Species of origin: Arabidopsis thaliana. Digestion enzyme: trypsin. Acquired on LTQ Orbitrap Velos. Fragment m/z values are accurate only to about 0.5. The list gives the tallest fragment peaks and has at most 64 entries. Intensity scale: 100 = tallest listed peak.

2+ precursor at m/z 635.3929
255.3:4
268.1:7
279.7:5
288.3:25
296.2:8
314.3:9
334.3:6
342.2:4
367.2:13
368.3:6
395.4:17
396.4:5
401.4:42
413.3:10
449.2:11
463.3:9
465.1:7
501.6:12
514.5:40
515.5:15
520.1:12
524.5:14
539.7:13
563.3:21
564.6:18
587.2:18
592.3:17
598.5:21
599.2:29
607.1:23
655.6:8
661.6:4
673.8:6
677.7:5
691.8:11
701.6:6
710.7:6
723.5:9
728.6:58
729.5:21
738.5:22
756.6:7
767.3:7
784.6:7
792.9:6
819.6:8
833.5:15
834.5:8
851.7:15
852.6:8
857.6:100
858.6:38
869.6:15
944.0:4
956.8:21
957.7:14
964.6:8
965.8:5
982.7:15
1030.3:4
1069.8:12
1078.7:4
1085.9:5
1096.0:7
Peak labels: 288.3 [y_2], 296.2 [b_3-H2O], 314.3 [b_3], 395.4 [b_4-H2O], 396.4 [b_4-H2O 13C], 401.4 [y_3], 413.3 [b_4], 514.5 [y_4], 515.5 [y_4 13C], 598.5 [y_5-NH3], 655.6 [b_6], 710.7 [y_6-H2O], 728.6 [y_6], 729.5 [y_6 13C], 738.5 [b_7-H2O], 756.6 [b_7], 851.7 [b_8-H2O], 852.6 [b_8-H2O 13C], 857.6 [y_7], 858.6 [y_7 13C], 869.6 [b_8], 956.8 [y_8], 957.7 [y_8 13C], 964.6 [b_9-H2O], 965.8 [b_9-H2O 13C], 982.7 [b_9], 1069.8 [y_9], 1078.7 [b_10-NH3]
Candidate: EALVELTLLLR 99%
Modifications: none | Molecular formula: C58H104N14O17 | Precursor mass error: +0.7 ppm | Matched intensity: 61% | Bond coverage: 8 of 10 | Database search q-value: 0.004 | Order not fixed by the main ion series: E1-A2, L10-R11